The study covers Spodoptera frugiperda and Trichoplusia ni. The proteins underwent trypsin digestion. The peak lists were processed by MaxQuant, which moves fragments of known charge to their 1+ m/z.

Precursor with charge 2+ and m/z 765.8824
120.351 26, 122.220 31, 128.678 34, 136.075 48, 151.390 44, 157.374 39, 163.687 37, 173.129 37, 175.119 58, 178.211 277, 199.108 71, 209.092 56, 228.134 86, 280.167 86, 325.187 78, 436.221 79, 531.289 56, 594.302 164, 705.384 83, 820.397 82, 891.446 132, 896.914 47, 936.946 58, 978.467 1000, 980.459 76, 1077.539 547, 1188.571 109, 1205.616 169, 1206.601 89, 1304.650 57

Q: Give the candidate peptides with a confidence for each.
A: EPVQVSADQLASMR
ID confidence: very high, 99%

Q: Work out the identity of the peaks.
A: y1 = 175.119, a2 = 199.108, b2-H2O = 209.092, internal VQ = 228.134, internal PVQ = 325.187, b4-H2O = 436.221, y11-H2O++ = 594.302, y6 = 705.384, y7 = 820.397, y8 = 891.446, y9 = 978.467, y10 = 1077.539, y11-NH3 = 1188.571, y11 = 1205.616, y12 = 1304.650